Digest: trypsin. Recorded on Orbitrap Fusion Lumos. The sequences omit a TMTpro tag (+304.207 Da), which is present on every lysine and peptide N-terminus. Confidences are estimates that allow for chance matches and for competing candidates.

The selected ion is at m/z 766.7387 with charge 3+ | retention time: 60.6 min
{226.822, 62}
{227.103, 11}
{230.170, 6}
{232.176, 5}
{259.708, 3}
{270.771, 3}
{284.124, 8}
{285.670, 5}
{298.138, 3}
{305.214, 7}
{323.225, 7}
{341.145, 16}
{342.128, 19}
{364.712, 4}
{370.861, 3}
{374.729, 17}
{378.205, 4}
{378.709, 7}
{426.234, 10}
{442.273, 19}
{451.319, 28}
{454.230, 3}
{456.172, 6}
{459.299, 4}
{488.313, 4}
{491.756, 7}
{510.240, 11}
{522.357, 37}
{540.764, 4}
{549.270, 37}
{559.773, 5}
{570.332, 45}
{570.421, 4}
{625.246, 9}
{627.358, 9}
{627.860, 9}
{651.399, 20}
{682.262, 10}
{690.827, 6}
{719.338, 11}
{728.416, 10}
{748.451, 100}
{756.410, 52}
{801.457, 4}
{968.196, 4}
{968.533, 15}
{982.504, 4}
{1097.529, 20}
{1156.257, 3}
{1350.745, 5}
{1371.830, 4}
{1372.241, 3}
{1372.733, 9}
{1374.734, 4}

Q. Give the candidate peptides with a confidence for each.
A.
- HQWPEDPADGIPEAK (confidence 0.99)

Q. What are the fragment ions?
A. 227.10 (internal PE); 284.12 (internal DPA); 285.67 (b2²⁺); 298.14 (internal PEA); 305.21 (cleaved tag); 341.15 (internal PADG); 342.13 (internal PED); 374.73 (y4²⁺); 378.71 (b3²⁺); 442.27 (b1); 451.32 (y1); 454.23 (internal PADGI); 491.76 (b5²⁺); 522.36 (y2); 549.27 (b6²⁺); 570.33 (b2); 625.25 (internal PEDPAD); 651.40 (y3); 690.83 (b9²⁺); 719.34 (b10²⁺); 728.42 (a3); 748.45 (y4); 756.41 (b3); 982.50 (b5); 1097.53 (b6)